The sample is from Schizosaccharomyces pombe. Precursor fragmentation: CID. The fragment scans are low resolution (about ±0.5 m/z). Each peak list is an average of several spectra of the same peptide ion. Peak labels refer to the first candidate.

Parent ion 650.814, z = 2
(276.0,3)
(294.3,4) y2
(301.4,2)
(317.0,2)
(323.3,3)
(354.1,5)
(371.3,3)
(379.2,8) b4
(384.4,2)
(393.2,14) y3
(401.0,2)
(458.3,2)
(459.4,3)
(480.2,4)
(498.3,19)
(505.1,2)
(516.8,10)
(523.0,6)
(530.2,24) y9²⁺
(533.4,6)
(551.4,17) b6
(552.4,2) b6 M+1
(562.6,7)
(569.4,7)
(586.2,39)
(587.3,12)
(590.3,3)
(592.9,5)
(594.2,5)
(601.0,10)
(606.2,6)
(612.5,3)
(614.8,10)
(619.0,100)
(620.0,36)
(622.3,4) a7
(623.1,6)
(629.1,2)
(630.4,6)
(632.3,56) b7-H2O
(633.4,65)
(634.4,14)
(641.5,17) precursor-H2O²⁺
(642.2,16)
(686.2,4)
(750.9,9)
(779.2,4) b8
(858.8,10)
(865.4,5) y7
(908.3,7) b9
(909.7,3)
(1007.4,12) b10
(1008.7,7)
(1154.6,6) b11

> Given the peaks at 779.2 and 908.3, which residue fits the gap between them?
The gap amounts to 129.1; the matching residue is glutamate (E) at residue mass 129.0.

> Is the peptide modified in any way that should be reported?
Yes, it carries oxidation on M11.

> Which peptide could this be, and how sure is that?
#1 LGAHGDVEEVM[+15.9949]K, very strong

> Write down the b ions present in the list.
b4, b6, b8, b9, b10 and b11.